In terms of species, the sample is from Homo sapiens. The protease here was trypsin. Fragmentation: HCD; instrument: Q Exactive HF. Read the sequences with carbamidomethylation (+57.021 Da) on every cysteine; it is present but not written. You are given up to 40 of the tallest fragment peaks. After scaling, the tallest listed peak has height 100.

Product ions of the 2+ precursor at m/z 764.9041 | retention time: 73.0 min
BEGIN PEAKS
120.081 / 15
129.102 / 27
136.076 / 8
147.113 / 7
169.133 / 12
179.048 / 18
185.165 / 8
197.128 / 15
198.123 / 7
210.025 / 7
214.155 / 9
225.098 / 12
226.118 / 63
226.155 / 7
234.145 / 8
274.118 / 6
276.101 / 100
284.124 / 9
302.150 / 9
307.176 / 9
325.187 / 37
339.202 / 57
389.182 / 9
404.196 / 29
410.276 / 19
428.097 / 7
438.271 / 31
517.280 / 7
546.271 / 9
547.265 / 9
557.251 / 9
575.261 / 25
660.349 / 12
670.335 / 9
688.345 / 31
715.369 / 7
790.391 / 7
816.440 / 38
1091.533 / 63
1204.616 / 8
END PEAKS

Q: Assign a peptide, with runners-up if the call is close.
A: VPQLPGFSWIKPC
Probability: 99%
Close rivals: none

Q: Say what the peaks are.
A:
imm(F) 120.081
a2 169.133
y1 179.048
b2 197.128
internal PQ-CO 198.123
internal PQ 226.118
internal KP 226.155
internal SW 274.118
y2 276.101
internal PGF 302.150
b3-H2O 307.176
b3 325.187
internal PQL 339.202
internal PGFS 389.182
y3 404.196
a4 410.276
b4 438.271
y4 517.280
y9++ 546.271
internal PGFSW 575.261
internal PGFSWI 688.345
y12++ 715.369
y6 790.391
y9 1091.533
y10 1204.616

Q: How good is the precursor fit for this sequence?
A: By calculation the m/z is 764.9027, which means an error of +1.9 ppm.

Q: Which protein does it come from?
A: Arginase-2, mitochondrial (ARG2, P78540), residues 175 to 187.